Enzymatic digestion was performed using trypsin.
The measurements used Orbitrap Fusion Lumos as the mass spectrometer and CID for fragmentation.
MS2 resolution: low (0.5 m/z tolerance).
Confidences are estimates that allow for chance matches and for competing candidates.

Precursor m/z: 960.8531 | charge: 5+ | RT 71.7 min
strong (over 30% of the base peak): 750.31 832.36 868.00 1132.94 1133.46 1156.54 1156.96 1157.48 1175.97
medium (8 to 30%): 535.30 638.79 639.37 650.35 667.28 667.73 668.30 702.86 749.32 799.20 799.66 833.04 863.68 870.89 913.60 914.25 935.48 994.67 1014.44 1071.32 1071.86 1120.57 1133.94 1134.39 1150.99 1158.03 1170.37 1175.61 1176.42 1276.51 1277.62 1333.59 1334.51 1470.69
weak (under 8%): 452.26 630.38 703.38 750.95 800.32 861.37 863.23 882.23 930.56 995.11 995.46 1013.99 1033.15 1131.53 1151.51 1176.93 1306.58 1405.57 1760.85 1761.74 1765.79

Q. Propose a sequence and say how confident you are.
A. (tmtpro)-K(tmtpro)VDVDEYDENK(tmtpro)FVDEEDGGDGQAGPDEGEVDSC(cam)LR
ID confidence: firm

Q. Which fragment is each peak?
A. y4 (535.30); y11++ (638.79); y5 (650.35); y12++ (667.28); y13++ (702.86); y6 (749.32); y7-NH3 (861.37); y8 (935.48); b17+++ (995.11); b18+++ (1013.99); b19+++ (1033.15); b22+++ (1132.94); b23+++ (1156.96); b24+++ (1175.97); y11 (1276.51); y12 (1333.59); y12 isotope (1334.51); y17 (1761.74)

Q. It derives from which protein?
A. Actin-related protein 2/3 complex subunit 5 (ARPC5, O15511), residues 13 to 47.

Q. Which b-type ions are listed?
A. b17, b18, b19, b22, b23 and b24.

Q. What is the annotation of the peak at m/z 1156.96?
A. Assignment for m/z 1156.96: b23+++, i.e. the first 23 residues (KVDVDEYDENKFVDEEDGGDGQA), charge 3+.